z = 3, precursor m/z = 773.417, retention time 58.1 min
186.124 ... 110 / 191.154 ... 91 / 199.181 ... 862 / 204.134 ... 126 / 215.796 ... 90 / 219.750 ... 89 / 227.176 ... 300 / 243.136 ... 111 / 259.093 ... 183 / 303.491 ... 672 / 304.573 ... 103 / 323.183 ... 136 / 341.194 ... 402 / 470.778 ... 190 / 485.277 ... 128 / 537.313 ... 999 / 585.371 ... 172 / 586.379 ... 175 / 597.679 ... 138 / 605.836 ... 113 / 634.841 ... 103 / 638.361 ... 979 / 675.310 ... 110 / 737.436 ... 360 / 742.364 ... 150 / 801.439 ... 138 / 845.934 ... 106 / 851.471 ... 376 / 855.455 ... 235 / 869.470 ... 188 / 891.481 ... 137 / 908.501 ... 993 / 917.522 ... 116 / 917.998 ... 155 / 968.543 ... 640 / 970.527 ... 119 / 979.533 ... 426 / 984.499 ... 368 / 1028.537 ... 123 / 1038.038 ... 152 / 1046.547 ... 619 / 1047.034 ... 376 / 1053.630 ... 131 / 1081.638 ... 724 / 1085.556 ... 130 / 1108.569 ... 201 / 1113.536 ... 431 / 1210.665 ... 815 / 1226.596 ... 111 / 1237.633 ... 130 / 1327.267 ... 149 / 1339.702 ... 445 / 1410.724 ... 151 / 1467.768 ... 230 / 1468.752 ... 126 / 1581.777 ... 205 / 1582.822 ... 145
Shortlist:
  IIEELRDVLEEAGNVTPVHGK (confidence 99%)
Mods: none | Formula: C101H168N28O34 | Explained intensity: 68% | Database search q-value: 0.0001 | Source protein: 26S proteasome non-ATPase regulatory subunit 13 (Rpn9, Q7KMP8) | Position in protein: 140-160 | Organism: Drosophila melanogaster | Precursor neutral mass: 2317.229 Da
Fragment matches: y2 (204.134); y3 (341.194); y5 (537.313); y6 (638.361); y7 (737.436); y8 (851.471); y9 (908.501); y10 (979.533); y11 (1108.569); y12 (1237.633); y19^2 (1046.547); b2 (227.176); b7 (869.470); b8 (968.543); b9 (1081.638); b10 (1210.665); b10^2 (605.836); b11 (1339.702); b12 (1410.724); b13 (1467.768); b16^2 (891.481); y2-H2O (186.124); y3-H2O (323.183); y19-NH3^2 (1038.038); a2 (199.181); a9 (1053.630); int. IE (243.136); int. EE (259.093)

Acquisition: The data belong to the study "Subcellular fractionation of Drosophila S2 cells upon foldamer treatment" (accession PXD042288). The sample material stems from Drosophila melanogaster. The study examines how synthetic foldamers that mimic double-stranded DNA affect the chromatin-bound proteome, with a focus on interference with the origin recognition complex. Drosophila cells were grown with 10 µM foldamer or without foldamer for 48 h, then separated into subcellular fractions for proteomic comparison. Cells were separated with a subcellular protein fractionation kit with an adapted MNase step, then digested by iST with SP3. Peptides were run on nanoLC C18 with a 50-min gradient and DDA on a Q Exactive HF or Orbitrap Exploris 480. The sample: material: cultured cells; medium: Schneider's Drosophila medium; time: 48 h. Peptides were produced with trypsin as the protease. Instrument: Q Exactive HF, HCD.